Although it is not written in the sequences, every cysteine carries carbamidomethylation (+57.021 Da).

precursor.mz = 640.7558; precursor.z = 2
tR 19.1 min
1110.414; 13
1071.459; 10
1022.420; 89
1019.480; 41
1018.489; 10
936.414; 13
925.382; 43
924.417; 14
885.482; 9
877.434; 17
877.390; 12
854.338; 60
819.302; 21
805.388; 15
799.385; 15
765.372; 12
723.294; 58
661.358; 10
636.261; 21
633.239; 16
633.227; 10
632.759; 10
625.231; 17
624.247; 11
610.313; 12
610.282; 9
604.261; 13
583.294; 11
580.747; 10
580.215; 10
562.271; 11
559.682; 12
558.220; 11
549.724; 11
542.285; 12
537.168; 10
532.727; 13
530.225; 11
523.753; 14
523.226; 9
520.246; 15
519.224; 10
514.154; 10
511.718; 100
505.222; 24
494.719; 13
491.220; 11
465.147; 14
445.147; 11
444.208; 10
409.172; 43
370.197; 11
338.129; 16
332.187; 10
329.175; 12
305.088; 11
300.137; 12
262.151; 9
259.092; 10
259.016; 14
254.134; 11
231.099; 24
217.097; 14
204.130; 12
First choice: EEPAMSMDAN(deam)GK
P(correct): 0.95
Lower-ranked matches: none
Chemical formula: C50H81N13O22S2
Monoisotopic mass: 1279.5061 Da
Mass error: -7.0 ppm
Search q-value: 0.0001
Taxon: Homo sapiens
Neutral mass: 1279.497 Da
Order taken from the database: D8-N10, G11-K12
Ion assignments: {"y2": 204.13, "a2": 231.10, "b2": 259.09, "int(PAM)": 300.14, "b3-H2O": 338.13, "b4-H2O": 409.17, "int(MSMD)": 465.15, "y5": 505.22, "y10 2+": 511.72, "a5": 530.23, "b5": 558.22, "y6": 636.26, "y7": 723.29, "y8": 854.34, "y9": 925.38, "y10": 1022.42}

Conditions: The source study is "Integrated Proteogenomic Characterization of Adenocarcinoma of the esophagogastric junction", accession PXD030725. Species of origin: Homo sapiens. The sample: material: esophagogastric junction tissue. Proteolysis: trypsin. The spectra were recorded on autoflex.